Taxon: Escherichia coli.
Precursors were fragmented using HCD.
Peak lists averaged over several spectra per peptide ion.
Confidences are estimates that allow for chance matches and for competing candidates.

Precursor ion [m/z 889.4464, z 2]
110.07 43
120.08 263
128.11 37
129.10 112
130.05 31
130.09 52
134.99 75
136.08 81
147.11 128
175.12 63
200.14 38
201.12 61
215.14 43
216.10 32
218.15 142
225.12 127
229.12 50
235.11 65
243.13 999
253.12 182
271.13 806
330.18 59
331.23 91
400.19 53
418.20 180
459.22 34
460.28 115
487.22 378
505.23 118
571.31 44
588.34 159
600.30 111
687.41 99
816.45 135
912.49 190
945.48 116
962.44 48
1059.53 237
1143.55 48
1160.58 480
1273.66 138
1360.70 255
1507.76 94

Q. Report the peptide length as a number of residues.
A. Peptide length = 15 residues.

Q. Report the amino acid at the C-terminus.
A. It is lysine (K).

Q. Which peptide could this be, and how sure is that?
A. [Acetyl]-DIFSLTNEEVQELAK
Confidence in the match: 99%
Alternative assignments: none close

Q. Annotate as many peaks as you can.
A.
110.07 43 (?)
120.08 263 (F immonium)
128.11 37 (?)
129.10 112 (y1-H2O)
130.05 31 (a1)
130.09 52 (y1-NH3)
134.99 75 (?)
136.08 81 (?)
147.11 128 (y1)
175.12 63 (?)
200.14 38 (y2-H2O)
201.12 61 (y2-NH3)
215.14 43 (internal LT)
216.10 32 (internal TN)
218.15 142 (y2)
225.12 127 (?)
229.12 50 (internal EV)
235.11 65 (internal FS)
243.13 999 (a2)
253.12 182 (b2-H2O)
271.13 806 (b2)
330.18 59 (?)
331.23 91 (y3)
400.19 53 (b3-H2O)
418.20 180 (b3)
459.22 34 (?)
460.28 115 (y4)
487.22 378 (b4-H2O)
505.23 118 (b4)
571.31 44 (y5-NH3)
588.34 159 (y5)
600.30 111 (b5-H2O)
687.41 99 (y6)
816.45 135 (y7)
912.49 190 (?)
945.48 116 (y8)
962.44 48 (b8)
1059.53 237 (y9)
1143.55 48 (y10-NH3)
1160.58 480 (y10)
1273.66 138 (y11)
1360.70 255 (y12)
1507.76 94 (y13)

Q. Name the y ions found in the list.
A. y1, y2, y3, y4, y5, y6, y7, y8, y9, y10, y11, y12 and y13.